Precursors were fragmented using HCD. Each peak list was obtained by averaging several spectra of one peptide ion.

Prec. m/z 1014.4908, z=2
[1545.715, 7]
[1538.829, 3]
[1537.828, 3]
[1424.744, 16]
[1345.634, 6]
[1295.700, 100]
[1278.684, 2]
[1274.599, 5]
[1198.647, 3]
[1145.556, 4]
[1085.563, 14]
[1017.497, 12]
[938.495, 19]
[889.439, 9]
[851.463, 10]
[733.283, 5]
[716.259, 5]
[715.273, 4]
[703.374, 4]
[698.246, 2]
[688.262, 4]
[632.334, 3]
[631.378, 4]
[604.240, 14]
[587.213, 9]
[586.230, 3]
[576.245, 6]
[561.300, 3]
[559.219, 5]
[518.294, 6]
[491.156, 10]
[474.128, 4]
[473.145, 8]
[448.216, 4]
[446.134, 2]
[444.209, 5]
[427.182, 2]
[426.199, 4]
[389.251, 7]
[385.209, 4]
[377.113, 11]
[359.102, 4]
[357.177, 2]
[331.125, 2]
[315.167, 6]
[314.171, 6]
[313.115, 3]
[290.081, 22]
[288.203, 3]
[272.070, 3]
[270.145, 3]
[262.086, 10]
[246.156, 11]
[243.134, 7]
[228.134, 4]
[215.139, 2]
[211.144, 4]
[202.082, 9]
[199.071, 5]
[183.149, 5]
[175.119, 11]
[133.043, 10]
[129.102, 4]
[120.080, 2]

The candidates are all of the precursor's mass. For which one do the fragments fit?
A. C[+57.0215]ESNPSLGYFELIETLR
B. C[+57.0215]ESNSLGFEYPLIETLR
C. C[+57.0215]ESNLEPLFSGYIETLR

C.

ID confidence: 0.99
Fragment annotation: 120.080 immonium F; 133.043 a1; 175.119 y1; 183.149 PL-CO internal; 202.082 SN internal; 211.144 PL internal; 215.139 TL internal; 228.134 NL internal; 243.134 LE internal; 262.086 a2; 272.070 b2-H2O; 288.203 y2; 290.081 b2; 313.115 ESN-H2O internal; 315.167 SNL internal; 331.125 ESN internal; 357.177 NLE internal; 359.102 b3-H2O; 377.113 b3; 389.251 y3; 444.209 ESNL internal; 473.145 b4-H2O; 474.128 b4-NH3; 491.156 b4; 518.294 y4; 576.245 a5; 586.230 b5-H2O; 587.213 b5-NH3; 604.240 b5; 631.378 y5; 715.273 b6-H2O; 716.259 b6-NH3; 733.283 b6; 851.463 y7; 938.495 y8; 1085.563 y9; 1198.647 y10; 1278.684 y11-NH3; 1295.700 y11; 1424.744 y12; 1537.828 y13; 1538.829 y13 M+1